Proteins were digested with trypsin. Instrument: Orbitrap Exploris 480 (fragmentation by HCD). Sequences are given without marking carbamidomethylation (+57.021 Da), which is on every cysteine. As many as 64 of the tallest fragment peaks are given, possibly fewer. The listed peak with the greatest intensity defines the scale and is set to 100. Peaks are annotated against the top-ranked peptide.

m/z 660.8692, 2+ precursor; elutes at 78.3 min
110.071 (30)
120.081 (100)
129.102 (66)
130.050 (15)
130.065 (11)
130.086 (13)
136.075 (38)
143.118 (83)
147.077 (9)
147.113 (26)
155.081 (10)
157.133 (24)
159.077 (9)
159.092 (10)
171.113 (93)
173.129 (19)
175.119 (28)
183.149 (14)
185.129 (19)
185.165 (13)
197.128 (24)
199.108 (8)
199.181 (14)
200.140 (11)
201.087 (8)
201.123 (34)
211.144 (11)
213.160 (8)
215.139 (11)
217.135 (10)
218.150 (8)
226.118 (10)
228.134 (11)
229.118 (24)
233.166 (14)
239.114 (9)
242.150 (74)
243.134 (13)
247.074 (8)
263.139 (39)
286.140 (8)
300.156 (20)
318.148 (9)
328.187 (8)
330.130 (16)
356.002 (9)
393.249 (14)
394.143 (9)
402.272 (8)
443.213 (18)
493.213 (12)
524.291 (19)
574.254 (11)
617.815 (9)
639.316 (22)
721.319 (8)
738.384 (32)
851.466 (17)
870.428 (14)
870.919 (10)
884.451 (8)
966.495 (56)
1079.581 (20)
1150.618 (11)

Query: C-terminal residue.
Lysine, K.

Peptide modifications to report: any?
No, none to report.

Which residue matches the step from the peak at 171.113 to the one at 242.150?
Delta = 71.037; match: alanine (A) (residue mass 71.037).

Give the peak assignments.
147.113 → y1
393.249 → y3
524.291 → y4
639.316 → y5
738.384 → y6
851.466 → y7
966.495 → y8
1079.581 → y9
1150.618 → y10
171.113 → b2
242.150 → b3
129.102 → y1-H2O
130.086 → y1-NH3
143.118 → a2
157.133 → internal-LA-CO
185.129 → internal-LA
185.165 → internal-IV-CO
201.123 → internal-LD-CO
213.160 → internal-IV
229.118 → internal-LD
247.074 → internal-DM
300.156 → internal-ALD
328.187 → internal-DIV
394.143 → internal-DMF
443.213 → internal-DIVD
493.213 → internal-VDMF
120.081 → imm F

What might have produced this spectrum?
1. GLALDIVDMFVK: 0.90

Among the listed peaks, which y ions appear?
y1, y3, y4, y5, y6, y7, y8, y9 and y10.

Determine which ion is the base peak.
The signal at m/z 120.081 is annotated imm F: the immonium ion of phenylalanine.

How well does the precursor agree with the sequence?
Error in ppm: +6.0 (calculated m/z 660.8652).